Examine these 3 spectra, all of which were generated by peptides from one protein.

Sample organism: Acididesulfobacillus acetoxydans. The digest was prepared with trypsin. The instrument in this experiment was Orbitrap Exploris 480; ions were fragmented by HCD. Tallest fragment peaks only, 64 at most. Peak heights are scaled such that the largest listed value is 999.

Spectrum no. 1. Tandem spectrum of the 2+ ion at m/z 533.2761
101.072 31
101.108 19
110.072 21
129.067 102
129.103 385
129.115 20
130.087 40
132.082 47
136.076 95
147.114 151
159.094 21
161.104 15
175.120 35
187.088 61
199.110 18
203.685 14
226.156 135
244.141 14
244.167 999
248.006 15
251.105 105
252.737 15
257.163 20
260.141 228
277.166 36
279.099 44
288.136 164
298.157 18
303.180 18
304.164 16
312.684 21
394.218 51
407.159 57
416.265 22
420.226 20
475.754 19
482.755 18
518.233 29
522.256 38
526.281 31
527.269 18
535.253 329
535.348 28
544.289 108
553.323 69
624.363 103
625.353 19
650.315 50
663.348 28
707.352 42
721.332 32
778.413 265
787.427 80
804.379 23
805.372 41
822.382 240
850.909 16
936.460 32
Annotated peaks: 101.072 [immonium Q]; 101.108 [immonium K]; 129.103 [y1-H2O]; 130.087 [y1-NH3]; 136.076 [immonium Y]; 147.114 [y1]; 159.094 [immonium W]; 226.156 [y2-H2O]; 244.167 [y2]; 251.105 [int. YD-CO]; 257.163 [int. KQ]; 260.141 [a2]; 279.099 [int. YD]; 288.136 [b2]; 407.159 [int. QYD]; 420.226 [int. KQY]; 482.755 [y7++]; 522.256 [y4]; 526.281 [b4-H2O]; 527.269 [b4-NH3]; 535.253 [int. KQYD]; 544.289 [b4]; 650.315 [y5]; 707.352 [b5]; 778.413 [y6]; 804.379 [b6-H2O]; 822.382 [b6]
What it could be:
1. TWKQYDPK (confident, 99%)

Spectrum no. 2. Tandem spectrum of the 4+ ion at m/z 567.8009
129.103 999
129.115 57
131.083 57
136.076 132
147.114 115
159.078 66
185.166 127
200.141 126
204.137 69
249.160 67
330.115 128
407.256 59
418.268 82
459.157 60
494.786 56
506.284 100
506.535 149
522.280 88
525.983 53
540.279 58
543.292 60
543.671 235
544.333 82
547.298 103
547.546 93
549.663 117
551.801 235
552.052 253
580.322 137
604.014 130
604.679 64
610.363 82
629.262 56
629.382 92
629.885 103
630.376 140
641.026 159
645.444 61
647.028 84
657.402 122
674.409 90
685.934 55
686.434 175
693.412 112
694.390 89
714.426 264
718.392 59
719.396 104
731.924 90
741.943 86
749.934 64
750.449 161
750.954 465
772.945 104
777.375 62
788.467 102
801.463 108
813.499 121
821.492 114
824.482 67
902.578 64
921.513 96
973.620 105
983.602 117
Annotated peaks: 129.115 [immonium R]; 136.076 [immonium Y]; 330.115 [b3]; 459.157 [b4]; 522.280 [y17++++]; 525.983 [y13+++]; 544.333 [y9-NH3++]; 549.663 [y14+++]; 551.801 [prec-CH4SO++++]; 552.052 [prec-CH4SO++++ iso1]; 580.322 [y4]; 604.014 [y15+++]; 610.363 [y10++]; 629.262 [b6-CH4SO]; 647.028 [y16+++]; 674.409 [y11++]; 693.412 [y5]; 731.924 [y12++]; 788.467 [y13++]; 821.492 [y6]
What it could be:
1. [Gln->pyro-Glu]-QAM[Oxidation]EYAIDKDALVKLYNKR (confident, 99%)
Probably mixed in: TGGDIYIGIVGPVRTGK (3+, m/z 568.32): 147.114 [y1]; 159.078 [b2]; 657.402 [y6]; 714.426 [y7]; 813.499 [y8]; 983.602 [y10]

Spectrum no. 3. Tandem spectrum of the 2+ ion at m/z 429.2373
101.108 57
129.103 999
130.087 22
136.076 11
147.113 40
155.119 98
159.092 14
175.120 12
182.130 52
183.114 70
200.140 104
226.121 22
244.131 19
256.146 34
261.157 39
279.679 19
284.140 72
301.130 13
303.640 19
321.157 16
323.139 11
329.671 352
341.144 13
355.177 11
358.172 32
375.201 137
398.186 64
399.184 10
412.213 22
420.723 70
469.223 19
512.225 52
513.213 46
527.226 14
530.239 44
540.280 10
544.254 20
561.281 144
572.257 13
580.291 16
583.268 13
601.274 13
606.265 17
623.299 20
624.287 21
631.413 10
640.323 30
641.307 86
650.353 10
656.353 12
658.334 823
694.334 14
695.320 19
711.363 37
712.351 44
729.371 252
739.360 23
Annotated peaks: 101.108 [a1]; 129.103 [y1-H2O]; 130.087 [y1-NH3]; 147.113 [y1]; 159.092 [immonium W]; 182.130 [b2-H2O]; 183.114 [b2-NH3]; 200.140 [b2]; 244.131 [y2-NH3]; 256.146 [int. PW-CO]; 261.157 [y2]; 284.140 [int. PW]; 301.130 [int. WN]; 321.157 [y5-NH3++]; 329.671 [y5++]; 355.177 [int. APW]; 358.172 [y3-NH3]; 375.201 [y3]; 398.186 [int. PWN]; 420.723 [prec-NH3++]; 469.223 [int. APWN]; 512.225 [int. PWNN]; 544.254 [y4-NH3]; 561.281 [y4]; 580.291 [b5-NH3]; 641.307 [y5-NH3]; 658.334 [y5]; 694.334 [b6-NH3]; 711.363 [b6]; 712.351 [y6-NH3]; 729.371 [y6]
What it could be:
1. KAPWNNK (confident, 99%)

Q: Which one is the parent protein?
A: Heme-binding protein A (DEACI_2838, A0A8S0Y3K4).

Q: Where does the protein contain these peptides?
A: TWKQYDPK (55-62), KAPWNNK (324-330), QAMEYAIDKDALVKLYNKR (334-352).

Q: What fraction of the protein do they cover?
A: 34 of 564 residues; coverage 6%.